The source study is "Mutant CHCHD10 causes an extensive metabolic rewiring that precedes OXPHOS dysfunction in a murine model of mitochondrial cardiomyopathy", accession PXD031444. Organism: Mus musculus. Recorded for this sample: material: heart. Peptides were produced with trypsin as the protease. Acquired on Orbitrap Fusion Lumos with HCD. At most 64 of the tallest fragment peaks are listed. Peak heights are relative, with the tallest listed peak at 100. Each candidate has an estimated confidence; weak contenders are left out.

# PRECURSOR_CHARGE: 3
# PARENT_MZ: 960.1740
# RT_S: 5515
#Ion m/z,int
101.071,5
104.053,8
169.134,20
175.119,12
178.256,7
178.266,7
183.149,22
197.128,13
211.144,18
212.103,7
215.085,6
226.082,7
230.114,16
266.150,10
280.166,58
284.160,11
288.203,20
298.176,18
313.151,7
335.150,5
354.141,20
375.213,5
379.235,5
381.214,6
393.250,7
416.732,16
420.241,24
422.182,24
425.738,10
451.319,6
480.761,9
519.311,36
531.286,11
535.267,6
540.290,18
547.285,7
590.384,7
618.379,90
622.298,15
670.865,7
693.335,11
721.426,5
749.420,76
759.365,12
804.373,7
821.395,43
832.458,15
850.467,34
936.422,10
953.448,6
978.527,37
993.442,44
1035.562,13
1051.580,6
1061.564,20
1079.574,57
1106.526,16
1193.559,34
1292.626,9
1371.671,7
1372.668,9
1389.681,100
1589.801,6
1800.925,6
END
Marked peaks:
  1389.681 y13
  618.379 b3
  749.420 b4
  280.166 internal-PLS-H2O
  1079.574 b7
  993.442 y9
  821.395 y7
  978.527 b6
  519.311 b2
  1193.559 y11
  850.467 b5
  422.182 y3
  420.241 b1
  183.149 internal-PL-CO
  1061.564 b7-H2O
  169.134 internal-PV-CO
  298.176 internal-PLS
  211.144 internal-PL
  1106.526 y10
  230.114 internal-TQ
  832.458 b5-H2O
  622.298 y5
  197.128 internal-PV
  175.119 y1
  693.335 y6
  284.160 internal-PVS
  936.422 y8
  266.150 internal-PVS-H2O
  1372.668 y13-H2O 13C
  1292.626 y12
  104.053 immonium M
  212.103 internal-TQ-H2O
  1371.671 y13-H2O
  804.373 y7-NH3
  590.384 a3
  1051.580 a7
  1589.801 y15
  535.267 y4
  335.150 y2
  721.426 a4
  101.071 immonium Q
Sequence: [TMTpro]-DVVMTQTPLSLPVSLGDQASISC[Carbamidomethyl]R (secure, 99%)
Modifications: a TMTpro tag on the N-terminus and carbamidomethylation on C23; Molecular formula: C116[13C]7H209N31[15N]2O41S2; Precursor error: +3.5 ppm; Intensity explained: 82%; Bond coverage: 21 of 23; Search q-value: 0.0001